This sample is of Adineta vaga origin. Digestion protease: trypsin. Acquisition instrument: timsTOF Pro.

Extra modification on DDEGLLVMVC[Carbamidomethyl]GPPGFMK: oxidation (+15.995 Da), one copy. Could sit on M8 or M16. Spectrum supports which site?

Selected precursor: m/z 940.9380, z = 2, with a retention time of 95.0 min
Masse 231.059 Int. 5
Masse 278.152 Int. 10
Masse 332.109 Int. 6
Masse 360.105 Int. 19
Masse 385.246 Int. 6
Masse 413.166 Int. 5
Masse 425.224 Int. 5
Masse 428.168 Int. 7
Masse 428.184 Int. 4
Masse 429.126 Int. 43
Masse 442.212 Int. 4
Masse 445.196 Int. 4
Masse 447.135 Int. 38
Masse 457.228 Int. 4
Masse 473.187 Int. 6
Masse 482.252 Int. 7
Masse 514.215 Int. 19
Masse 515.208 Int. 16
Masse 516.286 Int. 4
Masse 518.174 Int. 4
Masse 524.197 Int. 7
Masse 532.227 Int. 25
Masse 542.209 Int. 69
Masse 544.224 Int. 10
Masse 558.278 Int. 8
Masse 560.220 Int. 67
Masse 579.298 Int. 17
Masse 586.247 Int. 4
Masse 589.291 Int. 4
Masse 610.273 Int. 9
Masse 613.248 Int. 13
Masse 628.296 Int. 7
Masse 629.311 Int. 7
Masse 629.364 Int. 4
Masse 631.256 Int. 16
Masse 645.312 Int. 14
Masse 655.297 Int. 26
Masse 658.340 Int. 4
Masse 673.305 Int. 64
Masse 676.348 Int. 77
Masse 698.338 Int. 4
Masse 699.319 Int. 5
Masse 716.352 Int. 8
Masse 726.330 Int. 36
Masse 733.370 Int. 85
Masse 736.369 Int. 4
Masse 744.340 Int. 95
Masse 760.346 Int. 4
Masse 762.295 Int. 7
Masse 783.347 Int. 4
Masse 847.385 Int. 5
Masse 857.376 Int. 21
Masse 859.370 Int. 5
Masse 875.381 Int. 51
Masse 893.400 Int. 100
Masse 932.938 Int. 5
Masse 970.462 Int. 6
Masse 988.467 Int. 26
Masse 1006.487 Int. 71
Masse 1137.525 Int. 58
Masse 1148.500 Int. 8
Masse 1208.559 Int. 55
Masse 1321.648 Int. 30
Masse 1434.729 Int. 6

The location is M8: DDEGLLVM[Oxidation]VC[Carbamidomethyl]GPPGFMK. Take y6+ at 676.348, y7+ at 733.370 and y8+ at 893.400: this evidence fits M8 and not M16.

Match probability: 98%
Ions assigned:
| m/z | ion |
|---|---|
| 231.059 | b2+ |
| 278.152 | y2+ |
| 332.109 | a3+ |
| 360.105 | b3+ |
| 425.224 | y3+ |
| 482.252 | y4+ |
| 579.298 | y5+ |
| 676.348 | y6+ |
| 716.352 | y7-NH3+ |
| 733.370 | y7+ |
| 893.400 | y8+ |
| 970.462 | b9-H2O+ |
| 988.467 | b9+ |
| 1148.500 | b10+ |